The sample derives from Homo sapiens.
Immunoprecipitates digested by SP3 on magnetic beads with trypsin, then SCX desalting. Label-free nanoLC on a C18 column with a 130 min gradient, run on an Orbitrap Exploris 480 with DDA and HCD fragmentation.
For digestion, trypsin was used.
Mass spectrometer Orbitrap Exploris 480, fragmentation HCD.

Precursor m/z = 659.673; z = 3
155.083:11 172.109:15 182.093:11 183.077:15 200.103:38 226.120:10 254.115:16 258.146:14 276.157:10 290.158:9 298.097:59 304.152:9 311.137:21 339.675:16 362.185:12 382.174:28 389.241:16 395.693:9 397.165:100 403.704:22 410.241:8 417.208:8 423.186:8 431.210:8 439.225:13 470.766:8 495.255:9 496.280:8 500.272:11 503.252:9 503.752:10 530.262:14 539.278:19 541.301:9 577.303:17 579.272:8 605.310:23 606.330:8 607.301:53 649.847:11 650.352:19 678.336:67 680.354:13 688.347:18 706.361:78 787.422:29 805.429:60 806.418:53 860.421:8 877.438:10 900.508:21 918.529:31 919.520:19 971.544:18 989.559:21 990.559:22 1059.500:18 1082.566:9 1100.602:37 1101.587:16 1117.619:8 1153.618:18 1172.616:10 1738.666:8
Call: C[+57.0215]HVPLAQAQ[-17.0265]ALVTSELEK [fair, 75%]
Observed mass: 1975.997 Da
Interpreted peaks: int AQ[-17.0265]-CO = 155.083 | int AQ-CO = 172.109 | int AQ[-17.0265] = 183.077 | int AQ = 200.103 | int AQ[-17.0265]A = 254.115 | y2-H2O = 258.146 | y2 = 276.157 | b2 = 298.097 | b5 2+ = 304.152 | int QAQ[-17.0265] = 311.137 | b6 2+ = 339.675 | int AQAQ[-17.0265] = 382.174 | y3 = 389.241 | b3 = 397.165 | b7 2+ = 403.704 | int PLAQ = 410.241 | b8 2+ = 439.225 | y4-H2O = 500.272 | b10 2+ = 530.262 | y11-H2O 2+ = 577.303 | y5 = 605.310 | y17 3+ = 606.330 | b5 = 607.301 | y12 2+ = 650.352 | b6 = 678.336 | y6-H2O = 688.347 | y6 = 706.361 | y7-H2O = 787.422 | y7 = 805.429 | b8-NH3 = 860.421 | b8 = 877.438 | y8-H2O = 900.508 | y8 = 918.529 | y9-H2O = 971.544 | y9 = 989.559 | y9 M+1 = 990.559 | b10 = 1059.500 | y10-H2O = 1082.566 | y10 = 1100.602 | y11-H2O = 1153.618